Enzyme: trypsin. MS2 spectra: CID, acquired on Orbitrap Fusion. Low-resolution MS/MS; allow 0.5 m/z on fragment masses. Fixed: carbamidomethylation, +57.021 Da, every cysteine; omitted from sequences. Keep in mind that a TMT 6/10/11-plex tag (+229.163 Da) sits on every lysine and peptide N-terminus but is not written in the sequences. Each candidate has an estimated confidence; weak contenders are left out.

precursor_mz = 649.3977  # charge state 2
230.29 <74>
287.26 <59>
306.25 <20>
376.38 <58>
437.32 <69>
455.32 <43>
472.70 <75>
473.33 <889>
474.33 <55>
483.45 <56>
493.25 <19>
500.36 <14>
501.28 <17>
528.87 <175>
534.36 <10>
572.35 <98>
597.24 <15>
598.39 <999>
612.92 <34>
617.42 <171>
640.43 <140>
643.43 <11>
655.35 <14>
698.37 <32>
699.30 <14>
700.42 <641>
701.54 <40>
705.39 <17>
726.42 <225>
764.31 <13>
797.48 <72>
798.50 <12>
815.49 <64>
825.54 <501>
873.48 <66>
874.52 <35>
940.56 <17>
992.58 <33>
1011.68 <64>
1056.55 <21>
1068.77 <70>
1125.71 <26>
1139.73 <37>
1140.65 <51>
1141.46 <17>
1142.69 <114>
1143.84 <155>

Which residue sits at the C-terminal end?
K (lysine).

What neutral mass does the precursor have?
The calculation (m/z − 1.00728) × 2 returns 1296.781 Da.

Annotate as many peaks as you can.
y1 +K	376.38
y2 +P	473.33
y3 +V	572.35
y5 +GA	700.42
y6 +D	815.49
y8 +PV	1011.68
b1 +G	287.26
b3 +PV	483.45
b4 +D	598.39
b6 +GA	726.42
b7 +V	825.54
a6	698.37
precursor-H2O 2+	640.43
y2 13C	474.33
y5 13C	701.54

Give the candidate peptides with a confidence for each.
{"GPVDGAVPK": 0.99}